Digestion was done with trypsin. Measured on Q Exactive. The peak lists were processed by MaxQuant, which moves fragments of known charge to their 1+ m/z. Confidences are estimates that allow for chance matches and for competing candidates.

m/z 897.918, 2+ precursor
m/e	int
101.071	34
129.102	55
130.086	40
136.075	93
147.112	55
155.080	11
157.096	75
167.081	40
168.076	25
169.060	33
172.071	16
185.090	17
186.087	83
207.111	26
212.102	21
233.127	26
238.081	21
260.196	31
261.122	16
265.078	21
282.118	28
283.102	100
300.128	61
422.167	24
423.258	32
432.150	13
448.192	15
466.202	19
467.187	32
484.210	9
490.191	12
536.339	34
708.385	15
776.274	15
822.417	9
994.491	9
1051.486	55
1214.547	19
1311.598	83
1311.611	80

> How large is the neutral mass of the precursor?
It comes to 1793.821 Da, via (m/z − 1.00728) × 2.

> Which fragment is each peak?
147.112 y1+; 260.196 y2+; 423.258 y3+; 536.339 y4+; 708.385 y6+; 822.417 y7+; 994.491 y9+; 1051.486 y10+; 1214.547 y11+; 1311.611 y12+; 186.087 b2+; 300.128 b3+; 484.210 b5+; 129.102 y1-H2O+; 130.086 y1-NH3+; 168.076 b2-H2O+; 169.060 b2-NH3+; 282.118 b3-H2O+; 283.102 b3-NH3+; 466.202 b5-H2O+; 467.187 b5-NH3+; 101.071 a1+; 157.096 internal PS-CO; 167.081 internal PS-H2O; 172.071 internal GN; 185.090 internal PS; 212.102 internal NP; 233.127 internal PY-CO; 261.122 internal PY; 490.191 internal PYGGD; 136.075 imm. Y

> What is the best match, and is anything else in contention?
QGNPSPYGGDNGDLYLK
Conf.: firm
Not ruled out: none close

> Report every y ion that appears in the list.
y1, y2, y3, y4, y6, y7, y9, y10, y11 and y12.

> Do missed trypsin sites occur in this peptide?
The peptide contains none.

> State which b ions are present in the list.
b2, b3 and b5.